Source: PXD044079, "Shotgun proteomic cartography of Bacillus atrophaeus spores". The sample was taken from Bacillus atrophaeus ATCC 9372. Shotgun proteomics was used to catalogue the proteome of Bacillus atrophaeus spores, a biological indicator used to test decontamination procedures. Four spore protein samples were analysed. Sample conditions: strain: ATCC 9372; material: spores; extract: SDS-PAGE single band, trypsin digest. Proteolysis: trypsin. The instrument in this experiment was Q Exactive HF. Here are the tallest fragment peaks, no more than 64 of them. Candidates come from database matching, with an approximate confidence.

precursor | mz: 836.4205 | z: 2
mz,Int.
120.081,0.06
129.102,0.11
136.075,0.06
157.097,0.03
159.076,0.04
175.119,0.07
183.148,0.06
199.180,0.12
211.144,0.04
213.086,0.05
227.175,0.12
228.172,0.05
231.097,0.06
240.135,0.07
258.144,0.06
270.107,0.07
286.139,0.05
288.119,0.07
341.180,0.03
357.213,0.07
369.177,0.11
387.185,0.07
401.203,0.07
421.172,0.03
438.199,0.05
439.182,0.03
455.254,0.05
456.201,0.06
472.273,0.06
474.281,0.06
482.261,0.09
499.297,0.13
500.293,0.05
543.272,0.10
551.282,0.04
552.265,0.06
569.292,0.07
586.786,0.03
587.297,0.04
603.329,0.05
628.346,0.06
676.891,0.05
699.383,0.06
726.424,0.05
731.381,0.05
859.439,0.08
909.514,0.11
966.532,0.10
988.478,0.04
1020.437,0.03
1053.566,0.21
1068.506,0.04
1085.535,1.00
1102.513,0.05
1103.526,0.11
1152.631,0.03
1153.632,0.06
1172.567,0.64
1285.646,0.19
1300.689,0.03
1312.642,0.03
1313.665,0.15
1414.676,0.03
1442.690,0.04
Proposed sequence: VGTELSPEQQEWIR
Conf.: 99%
PTMs: none; Elemental formula: C73H114N20O25; Calculated mass: 1670.8264 Da; Precursor mass error: +0.0 ppm; Matched intensity: 58%; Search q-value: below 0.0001; From protein: Glutamate--tRNA ligase (gltX, A0ABN3ZL38); Residues: 351-364; Taxon: Bacillus atrophaeus; Precursor neutral mass: 1670.826 Da; Order not fixed by the main ion series: V1-G2, W12-I13
Interpreted peaks:
- 175.119: y1
- 474.281: y3
- 603.329: y4
- 731.381: y5
- 859.439: y6
- 988.478: y7
- 1085.535: y8
- 543.272: y8^2+
- 1172.567: y9
- 586.786: y9^2+
- 1285.646: y10
- 157.097: b2
- 258.144: b3
- 387.185: b4
- 587.297: b6
- 1068.506: y8-NH3
- 240.135: b3-H2O
- 369.177: b4-H2O
- 482.261: b5-H2O
- 569.292: b6-H2O
- 129.102: a2
- 159.076: int(GT)
- 213.086: int(TE-H2O)
- 231.097: int(TE)
- 270.107: int(GTE-H2O)
- 288.119: int(GTE)
- 401.203: int(GTEL)
Probable co-eluting peptide: LLIDKGHKDIAFVSGPLAEPINR [z=3] - b2 227.175, y4 499.297, y8 909.514, y9 966.532, y10 1053.566, y11 1152.631